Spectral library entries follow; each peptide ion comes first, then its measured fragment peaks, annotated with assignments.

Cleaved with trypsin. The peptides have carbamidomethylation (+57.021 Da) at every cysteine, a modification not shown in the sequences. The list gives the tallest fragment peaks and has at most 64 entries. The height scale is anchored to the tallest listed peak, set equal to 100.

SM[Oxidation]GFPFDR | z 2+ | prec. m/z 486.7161
112.087 1 imm R-NH3
120.080 5 imm F
136.039 16
136.075 6
137.046 1
143.081 31
143.118 8
153.065 3
154.049 43
158.092 3 y1-NH3
171.076 23 b2-CH4SO
171.112 2
175.118 35 y1
191.084 16
193.096 3
200.037 11
205.063 2 M[Oxidation]G internal
210.087 1
216.097 3
217.133 3 FP-CO internal
218.048 8
219.080 8
228.097 7 b3-CH4SO
235.074 28 b2
245.127 2 FP internal
267.636 6 y4 2+
273.119 3 y2-NH3
274.084 4 b3-H2O
276.101 7
290.145 3 y2
292.095 24 b3
294.123 5
324.135 1
347.170 3
352.131 4 M[Oxidation]GF internal
360.153 3 PFD internal
375.168 2 b4-CH4SO
375.230 1
377.182 3
411.165 16 a4
437.213 5 y3
439.162 3 b4
454.717 10 parent-CH4SO 2+
474.233 3
488.316 5
516.255 1 y4-H2O
517.239 12 y4-NH3
534.266 100 y4
587.385 5
681.335 11 y5
697.327 1
715.441 1
721.326 1 y6-NH3
738.355 81 y6
754.349 21
802.476 7
Estimated probability: 0.99

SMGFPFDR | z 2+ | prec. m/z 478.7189
120.081 14 imm F
143.081 100
158.092 1 y1-NH3
171.076 3
175.119 35 y1
177.102 6
189.069 1 MG internal
191.085 73 a2
217.133 4 FP-CO internal
219.079 34 b2
245.128 4 FP internal
255.008 1
267.636 10 y4 2+
276.101 39 b3
290.145 1 y2
293.131 3
341.170 1 y5 2+
360.154 4 PFD internal
377.177 1
395.173 6
420.187 1 y3-NH3
437.212 3 y3
474.234 4
516.256 1 y4-H2O
517.240 12 y4-NH3
534.266 89 y4
681.336 8 y5
721.331 1 y6-NH3
738.356 98 y6
739.486 1
843.378 3
869.384 1
Estimated probability: 0.99